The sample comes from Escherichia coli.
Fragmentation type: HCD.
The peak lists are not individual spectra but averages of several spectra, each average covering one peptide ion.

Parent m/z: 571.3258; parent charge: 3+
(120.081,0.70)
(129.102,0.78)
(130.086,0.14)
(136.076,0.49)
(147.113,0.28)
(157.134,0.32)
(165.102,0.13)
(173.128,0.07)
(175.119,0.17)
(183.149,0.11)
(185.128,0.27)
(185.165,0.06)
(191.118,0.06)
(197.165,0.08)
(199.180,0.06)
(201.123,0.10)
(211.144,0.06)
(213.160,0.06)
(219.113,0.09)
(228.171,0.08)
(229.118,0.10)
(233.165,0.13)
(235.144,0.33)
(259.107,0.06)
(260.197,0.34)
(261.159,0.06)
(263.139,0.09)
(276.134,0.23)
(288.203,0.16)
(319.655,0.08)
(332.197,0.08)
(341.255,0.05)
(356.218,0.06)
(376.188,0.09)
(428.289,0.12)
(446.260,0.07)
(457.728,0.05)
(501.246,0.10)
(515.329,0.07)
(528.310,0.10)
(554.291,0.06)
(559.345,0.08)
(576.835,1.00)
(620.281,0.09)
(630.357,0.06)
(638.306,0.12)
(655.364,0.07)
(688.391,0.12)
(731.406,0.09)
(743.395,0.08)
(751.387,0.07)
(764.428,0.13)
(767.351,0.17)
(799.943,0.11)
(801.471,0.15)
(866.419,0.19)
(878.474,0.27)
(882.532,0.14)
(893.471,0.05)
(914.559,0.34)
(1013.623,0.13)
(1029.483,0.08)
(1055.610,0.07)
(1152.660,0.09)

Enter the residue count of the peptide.
Residue count: 16.

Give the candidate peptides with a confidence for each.
IAFLDPPKETTAPALK (confidence 0.99)

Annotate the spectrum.
120.08 (immonium F), 129.10 (y1-H2O), 130.09 (y1-NH3), 147.11 (y1), 157.13 (a2), 185.13 (b2), 260.20 (y2), 332.20 (b3), 376.19 (int. FLD), 428.29 (y4), 528.31 (y10^2), 576.84 (y11^2), 764.43 (y14^2), 799.94 (y15^2), 1055.61 (y10), 1152.66 (y11)